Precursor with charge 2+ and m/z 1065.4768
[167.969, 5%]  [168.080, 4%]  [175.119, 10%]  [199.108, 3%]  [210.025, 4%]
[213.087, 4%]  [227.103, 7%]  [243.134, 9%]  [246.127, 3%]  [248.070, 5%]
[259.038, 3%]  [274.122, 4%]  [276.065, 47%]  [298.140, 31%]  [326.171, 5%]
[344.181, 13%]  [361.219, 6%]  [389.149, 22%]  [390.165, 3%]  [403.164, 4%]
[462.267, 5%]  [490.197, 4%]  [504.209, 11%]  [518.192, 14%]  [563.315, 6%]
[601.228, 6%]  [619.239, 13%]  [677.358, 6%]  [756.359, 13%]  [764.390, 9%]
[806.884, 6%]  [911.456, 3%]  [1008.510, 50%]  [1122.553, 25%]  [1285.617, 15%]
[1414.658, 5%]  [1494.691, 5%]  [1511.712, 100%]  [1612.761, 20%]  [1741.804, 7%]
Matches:
1. DC(cam)LETPEYNPFSNTTSVR - 99%
Modified residues: carbamidomethylation on C2
Chemical formula: C90H136N24O34S
Calculated mass: 2128.9371 Da
Intensity explained: 90%
Bond coverage: 15 of 17
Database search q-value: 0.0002
From protein: Tyrosinase copper-binding domain-containing protein (PLOB_00027709, A0ABN8NRX3)
Location: 244-261
Taxon: Porites lobata
Residues whose order the peaks leave open: D1-C2, S16-V17
Assignments:
175.119,y1
199.108,internal-TP
227.103,internal-PE
243.134,internal-LE
246.127,internal-C(cam)L-CO
248.070,a2
274.122,internal-C(cam)L
276.065,b2
326.171,internal-LET-H2O
344.181,internal-LET
361.219,y3
389.149,b3
390.165,internal-PEY
403.164,internal-C(cam)LE
462.267,y4
490.197,a4
504.209,internal-C(cam)LET
518.192,b4
563.315,y5
601.228,b5-H2O
619.239,b5
677.358,y6
756.359,y13++
764.390,y7
806.884,y14++
911.456,y8
1008.510,y9
1122.553,y10
1285.617,y11
1414.658,y12
1494.691,y13-NH3
1511.712,y13
1612.761,y14
1741.804,y15

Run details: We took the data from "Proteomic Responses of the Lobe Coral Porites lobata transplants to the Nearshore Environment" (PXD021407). The specimen is from Porites lobata. Conditions of this sample: material: coral fragment; extract: host S9 post-mitochondrial protein fraction, tryptic digest. For digestion, trypsin was used. Spectra from Q Exactive, fragmentation method HCD.